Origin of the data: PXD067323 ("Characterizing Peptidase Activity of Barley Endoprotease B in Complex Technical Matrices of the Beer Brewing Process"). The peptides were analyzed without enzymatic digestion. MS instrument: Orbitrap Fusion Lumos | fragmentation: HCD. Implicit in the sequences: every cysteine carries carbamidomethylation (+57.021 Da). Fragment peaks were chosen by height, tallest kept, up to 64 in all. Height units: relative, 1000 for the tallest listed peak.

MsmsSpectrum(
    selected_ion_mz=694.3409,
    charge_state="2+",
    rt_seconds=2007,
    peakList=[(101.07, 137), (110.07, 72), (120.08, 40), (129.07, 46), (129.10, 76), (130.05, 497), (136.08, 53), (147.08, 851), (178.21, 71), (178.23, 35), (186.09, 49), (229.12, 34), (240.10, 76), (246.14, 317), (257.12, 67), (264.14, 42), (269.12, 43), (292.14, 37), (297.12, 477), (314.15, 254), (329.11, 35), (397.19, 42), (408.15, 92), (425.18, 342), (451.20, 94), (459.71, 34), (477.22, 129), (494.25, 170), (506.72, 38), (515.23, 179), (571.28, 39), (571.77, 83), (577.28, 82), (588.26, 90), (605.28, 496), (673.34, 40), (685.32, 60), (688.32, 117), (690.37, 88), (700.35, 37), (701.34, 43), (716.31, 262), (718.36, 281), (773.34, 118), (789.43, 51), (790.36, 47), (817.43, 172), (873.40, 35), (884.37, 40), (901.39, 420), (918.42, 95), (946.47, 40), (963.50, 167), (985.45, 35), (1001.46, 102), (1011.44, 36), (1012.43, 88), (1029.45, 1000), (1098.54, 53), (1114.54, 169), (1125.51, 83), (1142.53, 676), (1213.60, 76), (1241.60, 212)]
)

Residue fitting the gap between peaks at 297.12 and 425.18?
The gap comes to 128.06. The residue that fits is glutamine (Q), residue mass 128.06.

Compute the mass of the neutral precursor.
1386.667 Da, which is the difference m/z − 1.00728 multiplied by 2.

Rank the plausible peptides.
  (pyro)-QGQQPGHGQQLVQ 0.99

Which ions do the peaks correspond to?
| m/z | ion |
|---|---|
| 101.07 | imm Q |
| 110.07 | imm H |
| 129.07 | y1-H2O |
| 130.05 | y1-NH3 |
| 147.08 | y1 |
| 186.09 | GQ internal |
| 229.12 | y2-NH3 |
| 246.14 | y2 |
| 257.12 | QQ internal |
| 269.12 | a3 |
| 292.14 | PGH internal |
| 297.12 | b3 |
| 314.15 | GQQ internal |
| 408.15 | b4-NH3 |
| 425.18 | b4 |
| 451.20 | b9++ |
| 477.22 | PGHGQ internal |
| 506.72 | b10-NH3++ |
| 515.23 | b10++ |
| 571.77 | b11++ |
| 605.28 | PGHGQQ internal |
| 688.32 | a7 |
| 716.31 | b7 |
| 773.34 | b8 |
| 873.40 | a9 |
| 884.37 | b9-NH3 |
| 901.39 | b9 |
| 946.47 | y9-NH3 |
| 963.50 | y9 |
| 1001.46 | a10 |
| 1011.44 | b10-H2O |
| 1012.43 | b10-NH3 |
| 1029.45 | b10 |
| 1114.54 | a11 |
| 1125.51 | b11-NH3 |
| 1142.53 | b11 |
| 1213.60 | a12 |
| 1241.60 | b12 |

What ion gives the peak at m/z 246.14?
For m/z 246.14, the assignment is y2: the last 2 residues (VQ), charge 1+.